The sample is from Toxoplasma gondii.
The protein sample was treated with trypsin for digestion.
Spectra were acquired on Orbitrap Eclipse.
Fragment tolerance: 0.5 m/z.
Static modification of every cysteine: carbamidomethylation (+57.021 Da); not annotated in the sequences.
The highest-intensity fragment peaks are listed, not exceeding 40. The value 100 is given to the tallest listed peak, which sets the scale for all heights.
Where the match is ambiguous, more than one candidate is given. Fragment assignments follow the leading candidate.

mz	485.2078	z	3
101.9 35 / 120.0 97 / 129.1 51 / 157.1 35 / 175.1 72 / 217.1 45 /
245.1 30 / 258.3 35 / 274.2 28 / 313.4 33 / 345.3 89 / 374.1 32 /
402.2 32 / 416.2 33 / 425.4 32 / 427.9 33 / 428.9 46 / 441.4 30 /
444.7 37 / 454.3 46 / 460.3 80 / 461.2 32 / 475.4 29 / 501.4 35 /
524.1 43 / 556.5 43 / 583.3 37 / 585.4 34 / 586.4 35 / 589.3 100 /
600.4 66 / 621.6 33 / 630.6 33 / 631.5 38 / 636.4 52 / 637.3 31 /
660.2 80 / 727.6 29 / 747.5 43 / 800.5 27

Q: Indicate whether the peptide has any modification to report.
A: No, none.

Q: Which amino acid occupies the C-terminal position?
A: Arginine (R).

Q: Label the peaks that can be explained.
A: y1 +R at 175.1, y2 +V at 274.2, y3 +A at 345.3, y4 +D at 460.3, y5 +E at 589.3, y7 +SA at 747.5, b5 at 636.4, b2-18 at 245.1, y7^2 or b3-18 at 374.1, immonium F at 120.0, y4 iso1 at 461.2

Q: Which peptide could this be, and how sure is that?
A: FDEEDASAEDAVR (confidence 99%)

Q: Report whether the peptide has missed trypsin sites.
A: No missed cleavages.

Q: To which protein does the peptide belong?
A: CRAL/TRIO domain-containing protein (TGME49_297180, S8FEB8), residues 127 to 139.